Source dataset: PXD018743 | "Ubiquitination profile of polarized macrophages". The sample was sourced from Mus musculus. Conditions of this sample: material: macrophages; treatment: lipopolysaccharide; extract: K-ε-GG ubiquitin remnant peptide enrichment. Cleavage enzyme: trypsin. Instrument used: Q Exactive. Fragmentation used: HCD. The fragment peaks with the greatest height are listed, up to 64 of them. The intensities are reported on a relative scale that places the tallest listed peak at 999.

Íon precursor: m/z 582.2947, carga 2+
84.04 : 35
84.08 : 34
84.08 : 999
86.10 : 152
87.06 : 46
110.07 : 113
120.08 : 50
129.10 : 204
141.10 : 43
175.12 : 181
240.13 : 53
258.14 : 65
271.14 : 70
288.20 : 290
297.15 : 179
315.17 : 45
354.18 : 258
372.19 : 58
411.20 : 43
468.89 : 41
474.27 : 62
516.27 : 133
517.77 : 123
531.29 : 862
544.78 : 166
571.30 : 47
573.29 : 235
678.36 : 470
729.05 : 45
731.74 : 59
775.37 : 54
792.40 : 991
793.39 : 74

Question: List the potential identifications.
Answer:
#1 EK(gg)NFGGELR (prob. 0.99)

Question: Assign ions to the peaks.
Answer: 84.04 (immonium E-H2O) | 86.10 (immonium L/I) | 87.06 (immonium N) | 120.08 (immonium F) | 175.12 (y1+) | 288.20 (y2+) | 354.18 (b2-H2O+) | 372.19 (b2+) | 474.27 (y4+) | 517.77 (y8++) | 531.29 (y5+) | 573.29 (precursor-H2O++) | 678.36 (y6+) | 775.37 (y7-NH3+) | 792.40 (y7+)

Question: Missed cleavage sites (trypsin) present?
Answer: Missed cleavages: none.

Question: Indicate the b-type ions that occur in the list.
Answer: b2.

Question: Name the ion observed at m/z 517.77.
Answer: The peak at m/z 517.77 belongs to y8++, i.e. the last 8 residues (KNFGGELR), charge 2+.